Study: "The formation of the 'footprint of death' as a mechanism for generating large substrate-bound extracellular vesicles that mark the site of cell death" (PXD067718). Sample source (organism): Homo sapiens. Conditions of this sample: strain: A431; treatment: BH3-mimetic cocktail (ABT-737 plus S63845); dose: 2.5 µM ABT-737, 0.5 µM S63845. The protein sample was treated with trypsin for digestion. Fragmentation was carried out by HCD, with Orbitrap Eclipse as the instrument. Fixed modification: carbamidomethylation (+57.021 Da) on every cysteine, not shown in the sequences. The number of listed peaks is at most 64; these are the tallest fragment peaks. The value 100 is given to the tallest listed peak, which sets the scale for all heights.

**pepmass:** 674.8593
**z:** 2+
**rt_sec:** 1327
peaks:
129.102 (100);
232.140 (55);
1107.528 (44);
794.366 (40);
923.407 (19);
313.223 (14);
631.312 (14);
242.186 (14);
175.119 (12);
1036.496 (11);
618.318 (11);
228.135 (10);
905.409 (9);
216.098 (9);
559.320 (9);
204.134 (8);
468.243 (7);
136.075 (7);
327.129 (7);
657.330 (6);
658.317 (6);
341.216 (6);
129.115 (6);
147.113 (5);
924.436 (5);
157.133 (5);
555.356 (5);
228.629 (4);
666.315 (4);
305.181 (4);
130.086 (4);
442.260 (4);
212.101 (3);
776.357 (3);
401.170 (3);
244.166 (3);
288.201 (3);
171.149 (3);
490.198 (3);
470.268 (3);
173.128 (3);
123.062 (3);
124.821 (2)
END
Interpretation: LKAIEPNDYTGK, 0.99
Calculated monoisotopic mass: 1347.7034 Da | Matched intensity: 64% | Organism: Homo sapiens | Precursor neutral mass: 1347.704 Da
Matched peaks: 147.113 -> y1 | 204.134 -> y2 | 305.181 -> y3 | 468.243 -> y4 | 794.366 -> y7 | 923.407 -> y8 | 1036.496 -> y9 | 1107.528 -> y10 | 618.318 -> y11++ | 242.186 -> b2 | 313.223 -> b3 | 555.356 -> b5 | 129.102 -> y1-H2O | 130.086 -> y1-NH3 | 776.357 -> y7-H2O | 905.409 -> y8-H2O | 212.101 -> int(PN) | 327.129 -> int(PND) | 136.075 -> imm Y